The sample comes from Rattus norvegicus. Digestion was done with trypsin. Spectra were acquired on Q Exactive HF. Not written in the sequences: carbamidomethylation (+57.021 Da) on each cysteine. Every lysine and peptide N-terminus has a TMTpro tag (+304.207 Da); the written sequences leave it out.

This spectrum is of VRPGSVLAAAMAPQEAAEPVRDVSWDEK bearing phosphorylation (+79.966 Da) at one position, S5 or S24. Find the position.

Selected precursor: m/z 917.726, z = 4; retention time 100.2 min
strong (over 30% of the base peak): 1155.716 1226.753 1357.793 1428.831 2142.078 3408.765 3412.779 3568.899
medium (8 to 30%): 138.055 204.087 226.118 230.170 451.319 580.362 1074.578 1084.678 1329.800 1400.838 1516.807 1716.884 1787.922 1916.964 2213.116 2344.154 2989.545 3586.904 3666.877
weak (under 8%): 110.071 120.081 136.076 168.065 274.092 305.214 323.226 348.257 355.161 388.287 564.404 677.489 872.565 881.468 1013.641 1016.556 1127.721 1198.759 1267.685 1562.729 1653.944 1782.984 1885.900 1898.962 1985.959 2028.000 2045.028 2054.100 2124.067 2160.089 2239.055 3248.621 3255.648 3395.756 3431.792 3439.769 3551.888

Fits S24, not S5: b10 at 1226.753, b11 at 1357.793 and b12 at 1428.831. S24 is the modified position, so the peptide reads VRPGSVLAAAMAPQEAAEPVRDVS(ph)WDEK.

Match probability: 0.99
Assigned peaks: 226.118 [int PQ] | 305.214 [whole tag] | 355.161 [int PQE] | 451.319 [y1] | 580.362 [y2] | 881.468 [y4] | 1013.641 [b7] | 1084.678 [b8] | 1127.721 [a9] | 1155.716 [b9] | 1198.759 [a10] | 1226.753 [b10] | 1329.800 [a11] | 1357.793 [b11] | 1400.838 [a12] | 1428.831 [b12] | 1516.807 [y10-H3PO4] | 1653.944 [b14] | 1716.884 [y12-H3PO4] | 1782.984 [b15] | 1787.922 [y13-H3PO4] | 1885.900 [y13] | 1916.964 [y14-H3PO4] | 2045.028 [y15-H3PO4] | 2054.100 [b18] | 2142.078 [y16-H3PO4] | 2213.116 [y17-H3PO4] | 2344.154 [y18-H3PO4]